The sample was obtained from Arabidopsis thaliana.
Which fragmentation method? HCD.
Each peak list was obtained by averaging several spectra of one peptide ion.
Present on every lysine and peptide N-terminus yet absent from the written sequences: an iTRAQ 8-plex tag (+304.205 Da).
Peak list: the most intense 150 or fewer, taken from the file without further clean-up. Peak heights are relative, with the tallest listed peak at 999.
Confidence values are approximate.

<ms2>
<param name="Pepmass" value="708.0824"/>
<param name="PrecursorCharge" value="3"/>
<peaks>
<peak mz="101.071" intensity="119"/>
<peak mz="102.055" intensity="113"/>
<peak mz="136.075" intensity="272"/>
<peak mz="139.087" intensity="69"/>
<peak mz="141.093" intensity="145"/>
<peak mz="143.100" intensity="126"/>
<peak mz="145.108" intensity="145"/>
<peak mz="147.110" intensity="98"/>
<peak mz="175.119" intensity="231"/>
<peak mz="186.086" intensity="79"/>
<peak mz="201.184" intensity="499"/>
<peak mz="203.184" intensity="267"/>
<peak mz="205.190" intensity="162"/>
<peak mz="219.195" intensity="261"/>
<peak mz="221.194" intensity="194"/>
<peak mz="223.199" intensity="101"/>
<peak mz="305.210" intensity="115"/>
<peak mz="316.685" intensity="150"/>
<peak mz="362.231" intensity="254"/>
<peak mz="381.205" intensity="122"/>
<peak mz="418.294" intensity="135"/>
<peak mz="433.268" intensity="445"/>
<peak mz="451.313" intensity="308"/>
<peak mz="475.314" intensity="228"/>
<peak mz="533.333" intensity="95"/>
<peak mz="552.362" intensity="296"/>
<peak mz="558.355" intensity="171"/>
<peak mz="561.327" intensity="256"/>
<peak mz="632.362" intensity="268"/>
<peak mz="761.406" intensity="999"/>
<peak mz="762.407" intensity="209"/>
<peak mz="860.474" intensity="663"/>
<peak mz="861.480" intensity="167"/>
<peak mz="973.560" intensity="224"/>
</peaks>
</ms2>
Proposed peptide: QQAEVILADGQLTK (0.99)
Calculated mass: 2121.2255 Da
Matched intensity: 55%
Source protein: Protein TIC110, chloroplastic (TIC110, Q8LPR9)
Location: 782-795
Organism: Arabidopsis thaliana
Peak assignments:
immonium Q: 101.07
immonium E: 102.06
int(GQ): 186.09
whole tag: 305.21
b1: 433.27
y1: 451.31
a2: 533.33
y2: 552.36
b2: 561.33
b3: 632.36
b4: 761.41
b4+i: 762.41
b5: 860.47
b5+i: 861.48
b6: 973.56